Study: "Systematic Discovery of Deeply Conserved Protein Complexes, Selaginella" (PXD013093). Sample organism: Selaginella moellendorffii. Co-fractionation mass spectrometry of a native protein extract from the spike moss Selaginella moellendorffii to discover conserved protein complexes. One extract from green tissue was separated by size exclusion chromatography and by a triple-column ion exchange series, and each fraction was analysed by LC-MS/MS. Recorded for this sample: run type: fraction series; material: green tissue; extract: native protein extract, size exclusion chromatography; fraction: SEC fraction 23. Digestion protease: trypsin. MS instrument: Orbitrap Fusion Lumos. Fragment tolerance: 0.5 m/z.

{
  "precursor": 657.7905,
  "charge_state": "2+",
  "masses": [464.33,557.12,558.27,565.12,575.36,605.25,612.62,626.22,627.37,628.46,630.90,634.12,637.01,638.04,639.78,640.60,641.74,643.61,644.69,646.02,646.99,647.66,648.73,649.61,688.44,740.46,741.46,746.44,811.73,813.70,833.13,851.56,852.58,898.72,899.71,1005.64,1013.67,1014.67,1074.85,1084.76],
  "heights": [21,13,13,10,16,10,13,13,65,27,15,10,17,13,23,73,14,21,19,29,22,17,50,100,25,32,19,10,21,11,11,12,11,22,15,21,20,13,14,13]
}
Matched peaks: 464.33 = y4, 575.36 = b6, 627.37 = y5, 628.46 = y5+i, 648.73 = precursor-H2O²⁺, 688.44 = b7, 740.46 = y6, 741.46 = y6+i, 811.73 = y7, 851.56 = b8, 898.72 = y8, 899.71 = y8+i, 1013.67 = y9, 1014.67 = y9+i, 1084.76 = y10
Top candidate: N[Deamidated]DADSAIYSTEK
Conf.: 95%
Monoisotopic mass: 1313.5623 Da | Mass error: +3.1 ppm | Matched intensity: 42% | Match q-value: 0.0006 | Neutral mass: 1313.566 Da | Residues the ladder does not order: N1-D2, S9-K12